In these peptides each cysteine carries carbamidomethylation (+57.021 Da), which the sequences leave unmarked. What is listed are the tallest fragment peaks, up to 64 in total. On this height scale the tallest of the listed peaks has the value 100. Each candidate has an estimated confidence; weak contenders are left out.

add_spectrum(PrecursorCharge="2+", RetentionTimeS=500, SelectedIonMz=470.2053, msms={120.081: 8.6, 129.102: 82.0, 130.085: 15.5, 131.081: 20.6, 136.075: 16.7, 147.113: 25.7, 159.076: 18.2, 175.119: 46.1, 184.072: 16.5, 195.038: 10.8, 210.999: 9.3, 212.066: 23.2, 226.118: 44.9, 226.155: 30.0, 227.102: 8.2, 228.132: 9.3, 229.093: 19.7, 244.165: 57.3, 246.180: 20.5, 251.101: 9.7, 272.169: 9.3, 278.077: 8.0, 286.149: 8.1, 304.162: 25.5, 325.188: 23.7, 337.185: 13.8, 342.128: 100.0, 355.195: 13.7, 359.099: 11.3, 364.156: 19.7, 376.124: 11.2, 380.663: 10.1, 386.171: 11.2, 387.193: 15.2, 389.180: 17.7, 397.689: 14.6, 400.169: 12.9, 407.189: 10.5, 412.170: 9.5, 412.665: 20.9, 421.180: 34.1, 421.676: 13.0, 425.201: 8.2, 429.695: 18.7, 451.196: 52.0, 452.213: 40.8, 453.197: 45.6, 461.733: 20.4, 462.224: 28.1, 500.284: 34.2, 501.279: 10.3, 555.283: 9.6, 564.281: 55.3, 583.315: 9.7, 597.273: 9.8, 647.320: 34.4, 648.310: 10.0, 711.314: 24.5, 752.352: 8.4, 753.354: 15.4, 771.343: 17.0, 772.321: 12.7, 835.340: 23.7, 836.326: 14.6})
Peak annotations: y1 (175.12) | b2-NH3 (212.07) | b2 (229.09) | y2-H2O (286.15) | y2 (304.16) | b3-NH3 (359.10) | b3 (376.12) | y3 (451.20) | y4-CH4SO (500.28) | y4 (564.28) | y5-CH4SO (647.32) | y5 (711.31)
Best candidate: NNM(+15.99)LM(+15.99)ER, 99%
Explained intensity: 25%; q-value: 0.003

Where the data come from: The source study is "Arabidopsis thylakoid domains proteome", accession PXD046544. Organism: Arabidopsis thaliana. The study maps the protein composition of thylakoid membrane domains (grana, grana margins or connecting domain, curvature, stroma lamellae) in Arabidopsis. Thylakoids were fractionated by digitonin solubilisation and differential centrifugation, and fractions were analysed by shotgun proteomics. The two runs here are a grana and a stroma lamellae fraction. The sample: strain: Col-0; genotype: wild type; material: thylakoid grana fraction. The peptides result from digestion with trypsin. Fragmentation was carried out by HCD, with Q Exactive as the instrument.